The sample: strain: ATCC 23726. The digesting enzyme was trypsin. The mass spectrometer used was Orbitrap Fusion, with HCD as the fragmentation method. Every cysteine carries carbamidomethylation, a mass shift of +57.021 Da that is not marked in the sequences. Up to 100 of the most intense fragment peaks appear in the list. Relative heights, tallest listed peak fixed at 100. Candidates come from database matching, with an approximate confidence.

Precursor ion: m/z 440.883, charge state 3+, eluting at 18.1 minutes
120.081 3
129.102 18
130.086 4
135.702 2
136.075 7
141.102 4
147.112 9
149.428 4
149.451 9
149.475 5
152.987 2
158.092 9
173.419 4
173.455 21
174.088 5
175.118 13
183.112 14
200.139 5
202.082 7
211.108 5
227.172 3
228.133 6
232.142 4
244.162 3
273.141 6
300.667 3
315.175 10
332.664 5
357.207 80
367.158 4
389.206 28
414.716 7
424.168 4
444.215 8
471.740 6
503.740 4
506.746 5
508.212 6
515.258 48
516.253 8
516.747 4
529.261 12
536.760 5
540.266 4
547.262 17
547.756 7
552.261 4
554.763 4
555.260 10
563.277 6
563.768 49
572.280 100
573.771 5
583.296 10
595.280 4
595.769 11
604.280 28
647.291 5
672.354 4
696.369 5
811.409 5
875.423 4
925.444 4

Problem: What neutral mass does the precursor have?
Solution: M = (m/z − 1.00728) × 3 = 1319.627 Da.

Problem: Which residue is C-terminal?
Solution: R (arginine).

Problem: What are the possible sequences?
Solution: INSNDIREM[Oxidation]GR
ID confidence: secure, 99%
Close rivals: none

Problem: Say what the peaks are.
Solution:
mz,ion
175.118,y1
232.142,y2
508.212,y4
332.664,y5²⁺
389.206,y6²⁺
503.740,y8²⁺
547.262,y9²⁺
604.280,y10²⁺
228.133,b2
471.740,b8²⁺
573.771,b10²⁺
158.092,y1-NH3
647.291,y5-NH3
300.667,y5-CH4SO²⁺
357.207,y6-CH4SO²⁺
515.258,y9-CH4SO²⁺
572.280,y10-CH4SO²⁺
595.280,y10-H2O²⁺
595.769,y10-NH3²⁺
211.108,b2-NH3
925.444,b8-NH3
200.139,a2